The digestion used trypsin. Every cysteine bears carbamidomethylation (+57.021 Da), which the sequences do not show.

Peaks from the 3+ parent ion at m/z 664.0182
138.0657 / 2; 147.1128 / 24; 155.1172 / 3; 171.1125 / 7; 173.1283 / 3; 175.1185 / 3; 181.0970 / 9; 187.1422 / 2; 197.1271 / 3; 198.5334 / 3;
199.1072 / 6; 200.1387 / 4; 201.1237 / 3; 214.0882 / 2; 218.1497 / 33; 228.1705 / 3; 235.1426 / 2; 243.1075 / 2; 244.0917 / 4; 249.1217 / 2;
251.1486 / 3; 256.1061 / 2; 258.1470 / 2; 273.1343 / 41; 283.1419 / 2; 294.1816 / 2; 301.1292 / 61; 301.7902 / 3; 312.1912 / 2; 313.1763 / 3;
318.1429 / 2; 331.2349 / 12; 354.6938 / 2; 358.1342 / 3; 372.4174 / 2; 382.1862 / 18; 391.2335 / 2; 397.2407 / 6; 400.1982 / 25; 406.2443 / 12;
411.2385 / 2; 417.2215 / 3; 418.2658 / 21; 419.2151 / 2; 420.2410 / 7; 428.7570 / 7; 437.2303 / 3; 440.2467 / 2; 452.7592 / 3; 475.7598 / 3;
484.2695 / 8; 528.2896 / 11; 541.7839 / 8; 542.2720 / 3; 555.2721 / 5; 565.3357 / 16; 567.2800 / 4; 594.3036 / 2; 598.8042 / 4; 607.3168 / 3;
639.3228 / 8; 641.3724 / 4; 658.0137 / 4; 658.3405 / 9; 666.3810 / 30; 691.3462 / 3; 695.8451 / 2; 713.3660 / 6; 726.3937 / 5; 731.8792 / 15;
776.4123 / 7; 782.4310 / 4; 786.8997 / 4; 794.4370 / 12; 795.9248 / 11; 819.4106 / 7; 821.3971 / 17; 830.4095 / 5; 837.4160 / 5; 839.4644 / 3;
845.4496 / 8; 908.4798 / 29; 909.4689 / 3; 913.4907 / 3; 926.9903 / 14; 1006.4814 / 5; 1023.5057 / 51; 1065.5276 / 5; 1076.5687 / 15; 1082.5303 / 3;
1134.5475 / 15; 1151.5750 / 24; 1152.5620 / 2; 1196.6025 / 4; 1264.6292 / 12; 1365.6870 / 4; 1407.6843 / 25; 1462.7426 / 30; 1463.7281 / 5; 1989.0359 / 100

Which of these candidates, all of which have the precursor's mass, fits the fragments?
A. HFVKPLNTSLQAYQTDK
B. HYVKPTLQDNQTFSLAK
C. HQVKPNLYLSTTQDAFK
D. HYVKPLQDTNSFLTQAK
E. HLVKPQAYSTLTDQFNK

The peptide is HYVKPTLQDNQTFSLAK (B). Count of matched b and y ions: 3 for A, 30 for B, 3 for C, 17 for D and 3 for E.

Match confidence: confident, 99%
Assigned peaks: 147.1128 (y1) | 171.1125 (PT-CO internal) | 181.0970 (PT-H2O internal) | 199.1072 (PT internal) | 200.1387 (y2-H2O) | 201.1237 (y2-NH3) | 218.1497 (y2) | 228.1705 (VK internal) | 243.1075 (NQ internal) | 244.0917 (QD internal) | 249.1217 (TF internal) | 273.1343 (a2) | 294.1816 (PTL-H2O internal) | 301.1292 (b2) | 312.1912 (PTL internal) | 313.1763 (b5²⁺) | 331.2349 (y3) | 354.6938 (b6-H2O²⁺) | 358.1342 (QDN internal) | 382.1862 (b3-H2O) | 391.2335 (YVK internal) | 400.1982 (b3) | 411.2385 (b7-H2O²⁺) | 418.2658 (y4) | 420.2410 (b7²⁺) | 440.2467 (PTLQ internal) | 475.7598 (b8-NH3²⁺) | 484.2695 (b8²⁺) | 528.2896 (b4) | 541.7839 (b9²⁺) | 555.2721 (PTLQD internal) | 565.3357 (y5) | 567.2800 (y10-H2O²⁺) | 598.8042 (b10²⁺) | 658.0137 (prec-H2O³⁺) | 658.3405 (prec-NH3³⁺) | 666.3810 (y6) | 713.3660 (b12²⁺) | 726.3937 (b6) | 731.8792 (y13²⁺) | 786.8997 (b13²⁺) | 794.4370 (y7) | 795.9248 (y14²⁺) | 821.3971 (b14-H2O²⁺) | 830.4095 (b14²⁺) | 839.4644 (b7) | 845.4496 (y15²⁺) | 908.4798 (y8) | 926.9903 (y16²⁺) | 1006.4814 (y9-NH3) | 1023.5057 (y9) | 1065.5276 (b9-NH3) | 1134.5475 (y10-NH3) | 1151.5750 (y10) | 1196.6025 (b10) | 1365.6870 (y12) | 1407.6843 (b12-H2O) | 1462.7426 (y13)